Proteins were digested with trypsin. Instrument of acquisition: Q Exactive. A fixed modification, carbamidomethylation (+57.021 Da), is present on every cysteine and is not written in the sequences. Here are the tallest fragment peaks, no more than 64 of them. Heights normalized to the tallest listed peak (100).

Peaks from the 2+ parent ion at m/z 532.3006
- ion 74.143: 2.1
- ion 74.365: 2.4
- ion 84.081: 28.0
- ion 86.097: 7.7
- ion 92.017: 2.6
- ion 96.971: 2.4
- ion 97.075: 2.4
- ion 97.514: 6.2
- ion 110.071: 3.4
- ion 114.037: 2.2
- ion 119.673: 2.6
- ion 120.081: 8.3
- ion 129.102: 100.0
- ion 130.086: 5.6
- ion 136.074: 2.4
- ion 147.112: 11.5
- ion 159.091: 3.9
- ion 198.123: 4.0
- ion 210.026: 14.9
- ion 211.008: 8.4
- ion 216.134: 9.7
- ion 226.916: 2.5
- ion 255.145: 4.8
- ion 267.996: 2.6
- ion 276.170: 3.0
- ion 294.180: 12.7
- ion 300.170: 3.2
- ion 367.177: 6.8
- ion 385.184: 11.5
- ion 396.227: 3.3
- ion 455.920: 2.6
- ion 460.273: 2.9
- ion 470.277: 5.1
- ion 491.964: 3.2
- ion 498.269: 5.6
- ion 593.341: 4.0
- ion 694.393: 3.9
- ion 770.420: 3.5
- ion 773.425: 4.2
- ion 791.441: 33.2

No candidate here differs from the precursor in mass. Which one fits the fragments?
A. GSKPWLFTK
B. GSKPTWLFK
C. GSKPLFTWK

Result: B, GSKPTWLFK.

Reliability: 99%
Annotated peaks: 147.112 = y1; 294.180 = y2; 593.341 = y4; 694.393 = y5; 791.441 = y6; 396.227 = y6 2+; 460.273 = y7 2+; 770.420 = b7; 129.102 = y1-H2O; 130.086 = y1-NH3; 276.170 = y2-H2O; 773.425 = y6-H2O; 255.145 = b3-H2O; 367.177 = int PTW-H2O; 385.184 = int PTW; 498.269 = int PTWL; 84.081 = imm K-NH3; 86.097 = imm L/I; 120.081 = imm F; 159.091 = imm W